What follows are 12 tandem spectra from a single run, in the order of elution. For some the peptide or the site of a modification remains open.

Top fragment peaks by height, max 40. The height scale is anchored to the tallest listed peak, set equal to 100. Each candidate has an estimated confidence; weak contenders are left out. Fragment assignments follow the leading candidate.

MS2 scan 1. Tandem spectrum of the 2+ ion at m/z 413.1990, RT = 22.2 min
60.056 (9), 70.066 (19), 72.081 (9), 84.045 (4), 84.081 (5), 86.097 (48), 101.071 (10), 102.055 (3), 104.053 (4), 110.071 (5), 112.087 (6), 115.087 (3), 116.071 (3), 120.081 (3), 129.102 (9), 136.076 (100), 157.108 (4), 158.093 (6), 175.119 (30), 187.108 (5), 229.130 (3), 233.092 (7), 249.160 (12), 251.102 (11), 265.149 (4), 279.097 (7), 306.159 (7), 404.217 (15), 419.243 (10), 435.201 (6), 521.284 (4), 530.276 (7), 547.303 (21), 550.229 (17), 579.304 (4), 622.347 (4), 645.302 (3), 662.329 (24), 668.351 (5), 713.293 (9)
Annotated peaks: no assignments
Candidates: unidentified

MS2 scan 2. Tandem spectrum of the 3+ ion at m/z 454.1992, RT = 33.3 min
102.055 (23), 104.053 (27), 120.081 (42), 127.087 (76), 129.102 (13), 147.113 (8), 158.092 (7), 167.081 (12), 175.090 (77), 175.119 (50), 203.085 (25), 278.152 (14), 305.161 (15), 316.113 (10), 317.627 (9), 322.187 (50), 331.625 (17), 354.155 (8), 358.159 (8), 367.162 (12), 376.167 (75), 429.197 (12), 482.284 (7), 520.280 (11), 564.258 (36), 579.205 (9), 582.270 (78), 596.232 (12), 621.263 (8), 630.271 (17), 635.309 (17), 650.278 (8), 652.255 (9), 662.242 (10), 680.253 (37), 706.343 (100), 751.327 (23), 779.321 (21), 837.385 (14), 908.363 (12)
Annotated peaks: no assignments
Candidates: no peptide assigned

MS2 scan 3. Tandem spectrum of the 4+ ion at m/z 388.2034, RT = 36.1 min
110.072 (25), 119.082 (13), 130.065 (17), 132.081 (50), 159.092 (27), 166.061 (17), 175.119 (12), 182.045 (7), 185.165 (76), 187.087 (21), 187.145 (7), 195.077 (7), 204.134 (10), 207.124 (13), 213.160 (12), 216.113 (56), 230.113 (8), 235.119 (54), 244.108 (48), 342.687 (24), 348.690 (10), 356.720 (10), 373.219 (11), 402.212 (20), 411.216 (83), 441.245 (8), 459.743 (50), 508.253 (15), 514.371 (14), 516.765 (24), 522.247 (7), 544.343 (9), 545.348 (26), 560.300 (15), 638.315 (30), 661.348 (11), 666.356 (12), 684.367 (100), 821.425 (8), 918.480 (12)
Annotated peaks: no assignments
Candidates: not identified

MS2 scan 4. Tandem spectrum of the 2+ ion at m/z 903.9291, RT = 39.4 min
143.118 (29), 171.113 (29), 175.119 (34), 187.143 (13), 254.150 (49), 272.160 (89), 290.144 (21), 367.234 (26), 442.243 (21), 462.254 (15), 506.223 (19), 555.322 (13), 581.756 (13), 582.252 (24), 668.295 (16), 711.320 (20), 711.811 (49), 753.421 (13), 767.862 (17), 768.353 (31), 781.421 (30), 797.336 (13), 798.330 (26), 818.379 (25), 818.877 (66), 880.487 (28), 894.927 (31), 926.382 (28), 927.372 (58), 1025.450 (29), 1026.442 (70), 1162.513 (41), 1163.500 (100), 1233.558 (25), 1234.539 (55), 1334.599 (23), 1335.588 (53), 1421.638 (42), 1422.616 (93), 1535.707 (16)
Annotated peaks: no assignments
Candidates: unknown

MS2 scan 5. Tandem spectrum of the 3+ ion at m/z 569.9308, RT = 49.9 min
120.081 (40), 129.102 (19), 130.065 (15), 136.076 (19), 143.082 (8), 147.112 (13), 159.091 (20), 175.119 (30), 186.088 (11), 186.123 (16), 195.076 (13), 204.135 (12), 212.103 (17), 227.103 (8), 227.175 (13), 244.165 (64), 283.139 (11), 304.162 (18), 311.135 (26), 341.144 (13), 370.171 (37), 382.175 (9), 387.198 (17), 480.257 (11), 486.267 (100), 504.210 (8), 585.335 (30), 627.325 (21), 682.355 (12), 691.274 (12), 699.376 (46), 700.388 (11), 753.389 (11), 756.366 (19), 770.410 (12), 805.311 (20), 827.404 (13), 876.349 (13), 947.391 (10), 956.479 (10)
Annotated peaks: no assignments
Candidates: no peptide assigned

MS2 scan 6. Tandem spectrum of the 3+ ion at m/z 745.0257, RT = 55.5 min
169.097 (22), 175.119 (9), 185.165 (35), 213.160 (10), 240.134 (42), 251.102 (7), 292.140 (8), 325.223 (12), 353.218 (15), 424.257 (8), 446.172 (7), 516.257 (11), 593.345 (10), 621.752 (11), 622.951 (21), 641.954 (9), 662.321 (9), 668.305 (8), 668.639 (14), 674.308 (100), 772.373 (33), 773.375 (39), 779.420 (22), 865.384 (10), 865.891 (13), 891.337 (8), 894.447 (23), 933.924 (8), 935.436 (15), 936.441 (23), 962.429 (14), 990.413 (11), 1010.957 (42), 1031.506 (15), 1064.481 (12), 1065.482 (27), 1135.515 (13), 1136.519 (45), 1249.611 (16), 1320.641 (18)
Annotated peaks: no assignments
Candidates: unassigned

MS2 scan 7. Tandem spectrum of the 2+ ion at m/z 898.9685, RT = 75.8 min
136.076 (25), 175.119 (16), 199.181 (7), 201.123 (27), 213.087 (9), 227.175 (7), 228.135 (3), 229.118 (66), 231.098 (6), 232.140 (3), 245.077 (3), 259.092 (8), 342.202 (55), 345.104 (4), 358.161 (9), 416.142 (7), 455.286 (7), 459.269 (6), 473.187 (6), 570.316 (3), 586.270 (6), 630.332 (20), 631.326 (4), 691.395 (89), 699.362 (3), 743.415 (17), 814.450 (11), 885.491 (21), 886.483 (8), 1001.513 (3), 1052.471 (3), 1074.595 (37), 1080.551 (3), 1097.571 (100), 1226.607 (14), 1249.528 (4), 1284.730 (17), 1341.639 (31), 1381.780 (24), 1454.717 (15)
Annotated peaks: no assignments
Candidates: unknown

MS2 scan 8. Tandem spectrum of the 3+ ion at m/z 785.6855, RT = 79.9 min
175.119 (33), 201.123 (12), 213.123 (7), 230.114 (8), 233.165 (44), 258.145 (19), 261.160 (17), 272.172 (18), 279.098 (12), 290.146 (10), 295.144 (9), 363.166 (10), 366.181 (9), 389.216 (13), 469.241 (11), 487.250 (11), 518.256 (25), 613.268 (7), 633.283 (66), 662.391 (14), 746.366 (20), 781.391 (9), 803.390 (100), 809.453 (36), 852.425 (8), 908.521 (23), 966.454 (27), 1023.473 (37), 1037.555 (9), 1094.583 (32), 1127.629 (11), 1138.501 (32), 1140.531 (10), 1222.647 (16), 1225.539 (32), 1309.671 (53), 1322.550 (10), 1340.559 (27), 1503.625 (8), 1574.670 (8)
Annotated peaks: no assignments
Candidates: none found

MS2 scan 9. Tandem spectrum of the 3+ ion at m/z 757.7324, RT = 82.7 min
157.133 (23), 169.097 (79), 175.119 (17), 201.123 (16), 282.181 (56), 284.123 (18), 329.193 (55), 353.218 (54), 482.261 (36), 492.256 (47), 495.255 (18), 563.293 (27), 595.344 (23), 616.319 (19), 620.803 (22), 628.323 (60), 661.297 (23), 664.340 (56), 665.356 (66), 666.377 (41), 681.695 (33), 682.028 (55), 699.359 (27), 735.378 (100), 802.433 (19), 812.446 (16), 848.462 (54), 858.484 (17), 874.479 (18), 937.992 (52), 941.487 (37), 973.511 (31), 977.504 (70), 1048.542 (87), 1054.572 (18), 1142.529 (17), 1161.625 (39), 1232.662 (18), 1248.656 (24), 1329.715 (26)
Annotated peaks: no assignments
Candidates: unassigned

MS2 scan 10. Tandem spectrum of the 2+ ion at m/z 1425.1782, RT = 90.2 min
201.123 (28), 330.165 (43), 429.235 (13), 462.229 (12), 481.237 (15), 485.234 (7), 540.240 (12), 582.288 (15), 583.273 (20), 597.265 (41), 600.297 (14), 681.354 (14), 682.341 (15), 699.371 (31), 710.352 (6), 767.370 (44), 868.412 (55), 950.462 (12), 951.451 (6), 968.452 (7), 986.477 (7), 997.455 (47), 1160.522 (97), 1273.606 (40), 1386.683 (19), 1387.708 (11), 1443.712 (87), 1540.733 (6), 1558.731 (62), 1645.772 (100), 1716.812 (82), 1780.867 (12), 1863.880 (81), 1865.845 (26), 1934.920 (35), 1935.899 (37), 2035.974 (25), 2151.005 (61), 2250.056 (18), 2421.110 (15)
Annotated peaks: no assignments
Candidates: not identified

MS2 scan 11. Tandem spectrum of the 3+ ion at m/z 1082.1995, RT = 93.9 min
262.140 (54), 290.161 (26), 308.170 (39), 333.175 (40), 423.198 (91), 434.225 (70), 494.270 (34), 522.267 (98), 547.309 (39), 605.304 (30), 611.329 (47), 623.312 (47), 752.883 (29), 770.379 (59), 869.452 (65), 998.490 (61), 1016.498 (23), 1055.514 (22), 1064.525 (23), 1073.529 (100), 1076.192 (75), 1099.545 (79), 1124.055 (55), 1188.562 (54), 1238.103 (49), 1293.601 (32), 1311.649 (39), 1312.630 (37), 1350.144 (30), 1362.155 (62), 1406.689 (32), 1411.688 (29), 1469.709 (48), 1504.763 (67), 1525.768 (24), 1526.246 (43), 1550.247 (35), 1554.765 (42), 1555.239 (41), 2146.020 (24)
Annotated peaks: no assignments
Candidates: not identified

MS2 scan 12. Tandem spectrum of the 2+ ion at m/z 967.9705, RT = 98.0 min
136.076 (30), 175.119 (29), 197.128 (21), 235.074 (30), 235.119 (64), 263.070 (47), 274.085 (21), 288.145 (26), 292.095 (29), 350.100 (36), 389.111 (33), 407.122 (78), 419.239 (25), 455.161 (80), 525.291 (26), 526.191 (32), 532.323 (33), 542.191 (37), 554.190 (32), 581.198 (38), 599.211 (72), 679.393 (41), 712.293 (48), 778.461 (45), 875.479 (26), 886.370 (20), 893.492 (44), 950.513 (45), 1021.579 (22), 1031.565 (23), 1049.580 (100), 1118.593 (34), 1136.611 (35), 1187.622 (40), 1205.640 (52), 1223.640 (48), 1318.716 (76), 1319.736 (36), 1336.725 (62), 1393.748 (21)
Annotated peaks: no assignments
Candidates: unassigned

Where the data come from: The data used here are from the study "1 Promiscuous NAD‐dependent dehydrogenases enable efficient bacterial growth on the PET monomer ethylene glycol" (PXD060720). The sample was obtained from Paracoccus denitrificans SD1. The protease here was trypsin. The fragmentation method was HCD, and the measurements were made on Orbitrap Exploris 480.